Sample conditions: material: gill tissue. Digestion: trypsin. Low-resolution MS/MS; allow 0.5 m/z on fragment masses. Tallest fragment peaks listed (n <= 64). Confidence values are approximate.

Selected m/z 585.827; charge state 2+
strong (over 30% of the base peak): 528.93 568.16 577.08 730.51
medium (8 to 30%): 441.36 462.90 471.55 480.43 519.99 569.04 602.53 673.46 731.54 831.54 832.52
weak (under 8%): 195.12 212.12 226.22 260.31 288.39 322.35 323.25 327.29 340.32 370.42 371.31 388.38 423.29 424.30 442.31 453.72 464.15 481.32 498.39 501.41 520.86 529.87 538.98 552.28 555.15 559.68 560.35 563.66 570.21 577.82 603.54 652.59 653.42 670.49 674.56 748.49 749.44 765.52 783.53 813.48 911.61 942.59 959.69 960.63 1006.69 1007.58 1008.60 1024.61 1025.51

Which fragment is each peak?
260.31 y2 +IK, 388.38 y3 +Q, 501.41 y4 +I, 602.53 y5 +T, 673.46 y6 +A, 730.51 y7 +G, 831.54 y8 +T, 959.69 y9 +Q, 528.93 y10++ +P, 340.32 b3 +NPQ, 441.36 b4 +T, 670.49 b7 +GAT, 783.53 b8 +I, 1024.61 b10 +QI, 370.42 y3-H2O, 942.59 y9-NH3, 471.55 y9-H2O++, 519.99 y10-H2O++, 322.35 b3-H2O, 423.29 b4-H2O, 424.30 b4-NH3, 552.28 b6-NH3, 480.43 y9++ or b5-H2O, 577.08 parent-H2O++, 442.31 b4 M+1, 603.54 y5 M+1, 674.56 y6 M+1, 731.54 y7 M+1, 832.52 y8 M+1, 960.63 y9 M+1, 1025.51 b10 M+1

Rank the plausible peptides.
  NPQTGATIQIK, probability 99%

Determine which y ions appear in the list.
y2, y3, y4, y5, y6, y7, y8, y9 and y10.